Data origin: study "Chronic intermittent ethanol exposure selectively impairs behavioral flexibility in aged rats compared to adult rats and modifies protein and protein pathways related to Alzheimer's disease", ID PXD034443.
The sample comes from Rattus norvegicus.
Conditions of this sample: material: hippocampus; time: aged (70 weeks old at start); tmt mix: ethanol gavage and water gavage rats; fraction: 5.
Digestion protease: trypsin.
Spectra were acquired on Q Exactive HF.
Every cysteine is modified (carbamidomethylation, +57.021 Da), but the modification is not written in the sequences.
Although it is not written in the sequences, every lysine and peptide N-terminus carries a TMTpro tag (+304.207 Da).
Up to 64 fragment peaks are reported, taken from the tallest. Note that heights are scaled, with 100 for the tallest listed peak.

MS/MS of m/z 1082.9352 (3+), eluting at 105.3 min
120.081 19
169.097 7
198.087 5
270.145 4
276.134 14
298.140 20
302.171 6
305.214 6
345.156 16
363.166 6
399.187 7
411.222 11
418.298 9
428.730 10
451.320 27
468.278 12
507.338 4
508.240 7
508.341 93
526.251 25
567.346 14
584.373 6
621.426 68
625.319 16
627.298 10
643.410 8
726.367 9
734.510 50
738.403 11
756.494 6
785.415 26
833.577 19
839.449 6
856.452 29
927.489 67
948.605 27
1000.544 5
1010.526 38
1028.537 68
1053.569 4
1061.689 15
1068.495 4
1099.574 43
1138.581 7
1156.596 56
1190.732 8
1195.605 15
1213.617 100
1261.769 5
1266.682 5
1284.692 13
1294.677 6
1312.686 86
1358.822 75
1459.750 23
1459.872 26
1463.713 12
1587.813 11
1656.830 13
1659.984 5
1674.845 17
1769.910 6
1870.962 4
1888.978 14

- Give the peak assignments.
  - immonium F, 120.081
- int. PA, 169.097
- int. TPA, 270.145
- int. FQ, 276.134
- int. PAE, 298.140
- int. SIT, 302.171
- intact tag, 305.214
- int. FQS-H2O, 345.156
- int. FQS, 363.166
- int. TPAE, 399.187
- int. PAEI, 411.222
- y1, 451.320
- b1, 468.278
- y2, 508.341
- int. PAEID, 526.251
- b2, 567.346
- y3, 621.426
- int. PAEIDV, 625.319
- y4, 734.510
- b3, 785.415
- y5, 833.577
- b4, 856.452
- b5, 927.489
- y6, 948.605
- a6, 1000.544
- b6-H2O, 1010.526
- b6, 1028.537
- y7, 1061.689
- b7, 1099.574
- b8-H2O, 1138.581
- b8, 1156.596
- y8, 1190.732
- b9-H2O, 1195.605
- b9, 1213.617
- y9, 1261.769
- a10, 1284.692
- b10-H2O, 1294.677
- b10, 1312.686
- y10, 1358.822
- b11, 1459.750
- y11, 1459.872
- b12, 1587.813
- b13-H2O, 1656.830
- y13, 1659.984
- b13, 1674.845
- b14-H2O, 1769.910
- b15-H2O, 1870.962
- b15, 1888.978

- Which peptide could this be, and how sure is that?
  YVW[Dioxidation]AATAGGVFQSITPAEIDVIIGK [90%]

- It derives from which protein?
  Profilin-2 (Pfn2, Q9EPC6), residues 30 to 54.

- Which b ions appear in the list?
  b1, b2, b3, b4, b5, b6, b7, b8, b9, b10, b11, b12, b13 and b15.